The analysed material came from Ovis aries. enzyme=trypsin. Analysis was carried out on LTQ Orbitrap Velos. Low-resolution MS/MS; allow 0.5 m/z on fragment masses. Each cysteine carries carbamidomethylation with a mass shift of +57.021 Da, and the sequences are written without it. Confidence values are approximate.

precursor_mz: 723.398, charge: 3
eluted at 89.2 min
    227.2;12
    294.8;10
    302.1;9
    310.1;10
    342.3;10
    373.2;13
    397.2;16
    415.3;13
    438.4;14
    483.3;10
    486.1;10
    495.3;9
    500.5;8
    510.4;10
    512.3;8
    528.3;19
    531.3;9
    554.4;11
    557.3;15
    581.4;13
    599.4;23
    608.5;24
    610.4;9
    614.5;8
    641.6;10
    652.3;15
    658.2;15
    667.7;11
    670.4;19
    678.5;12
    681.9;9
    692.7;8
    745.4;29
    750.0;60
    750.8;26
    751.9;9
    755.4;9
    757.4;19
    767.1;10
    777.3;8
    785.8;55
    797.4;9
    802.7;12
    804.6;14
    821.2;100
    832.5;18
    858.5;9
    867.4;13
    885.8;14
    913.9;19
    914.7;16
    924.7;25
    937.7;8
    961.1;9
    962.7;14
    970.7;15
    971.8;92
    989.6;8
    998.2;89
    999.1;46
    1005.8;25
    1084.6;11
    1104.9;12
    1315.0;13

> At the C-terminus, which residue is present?
K, lysine.

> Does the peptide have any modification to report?
No, none.

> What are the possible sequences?
LLDGEAASPPLVFLHGLFGSK (confident, 99%)

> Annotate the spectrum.
b2 = 227.2, b3 = 342.3, y4 = 438.4, b5 = 528.3, b6-H2O = 581.4, b6 = 599.4, y6 = 608.5, b7-H2O = 652.3, y12(2+) = 658.2, b7 = 670.4, y7 = 745.4, y14(2+) = 750.0, b8 = 757.4, y15(2+) = 785.8, y16(2+) = 821.2, y8 = 858.5, y17(2+) = 885.8, y18(2+) = 913.9, y19(2+) = 971.8, y9 = 1005.8, y12 = 1315.0

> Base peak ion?
m/z 821.2 is identified as y16(2+), representing the last 16 residues (AASPPLVFLHGLFGSK), charge 2+.

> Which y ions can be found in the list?
y4, y6, y7, y8, y9, y12, y14, y15, y16, y17, y18 and y19.